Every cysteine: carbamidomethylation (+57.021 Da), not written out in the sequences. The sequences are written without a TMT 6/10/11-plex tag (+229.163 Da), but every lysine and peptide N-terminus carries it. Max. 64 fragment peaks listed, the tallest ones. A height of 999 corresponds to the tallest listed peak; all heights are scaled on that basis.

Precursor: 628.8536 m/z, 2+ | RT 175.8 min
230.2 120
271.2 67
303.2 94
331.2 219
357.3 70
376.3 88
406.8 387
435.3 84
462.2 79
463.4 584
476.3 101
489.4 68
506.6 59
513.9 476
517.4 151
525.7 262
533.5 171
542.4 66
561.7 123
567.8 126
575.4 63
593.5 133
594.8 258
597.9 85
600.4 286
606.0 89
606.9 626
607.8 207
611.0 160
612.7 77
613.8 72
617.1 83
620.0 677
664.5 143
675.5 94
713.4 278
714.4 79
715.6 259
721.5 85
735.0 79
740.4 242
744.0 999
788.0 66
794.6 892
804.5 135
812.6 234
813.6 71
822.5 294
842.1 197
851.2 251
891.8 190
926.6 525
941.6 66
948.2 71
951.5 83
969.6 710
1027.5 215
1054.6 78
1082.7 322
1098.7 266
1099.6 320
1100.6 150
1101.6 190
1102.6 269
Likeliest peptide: TWFGTFIR - high, 99%
Mods: only the fixed ones; Molecular formula: C59[13C]4H90N13[15N]O13; Theoretical neutral mass: 1255.6916 Da; Precursor error: +0.8 ppm; Backbone bonds with an ion: 7 of 7; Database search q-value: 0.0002; Protein: Integrator complex subunit 2 (INTS2, Q9H0H0); Organism: Homo sapiens; Precursor neutral mass: 1255.693 Da; Residues the ladder does not order: none
Interpreted peaks: b6 = 969.6 | precursor-H2O^2+ = 620.0 | y7 = 926.6 | b7 = 1082.7 | b5 = 822.5 | y6 = 740.4 | b1 = 331.2 | b2 = 517.4 | b3 = 664.5 | b5-H2O = 804.5 | y5 = 593.5 | a1 = 303.2 | b4 = 721.5 | y3 = 435.3 | b6-H2O = 951.5 | a7 = 1054.6 | a2 = 489.4 | y2-NH3 = 271.2 | a6 = 941.6 | y5-H2O = 575.4

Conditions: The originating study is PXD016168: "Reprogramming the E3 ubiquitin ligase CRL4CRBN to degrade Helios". The sample material stems from Homo sapiens. The sample: run type: fraction series; strain: Jurkat; material: cells; health: T-cell acute lymphoblastic leukemia cell line; time: 4 hours; tmt channels: vehicle (DMSO) x3, ALV1 1 µM, ALV2 1 µM; fraction: 20. Peptides were produced with trypsin as the protease. Fragmentation was carried out by CID, with Orbitrap Fusion Lumos as the instrument. The fragment scans are low resolution (about ±0.5 m/z).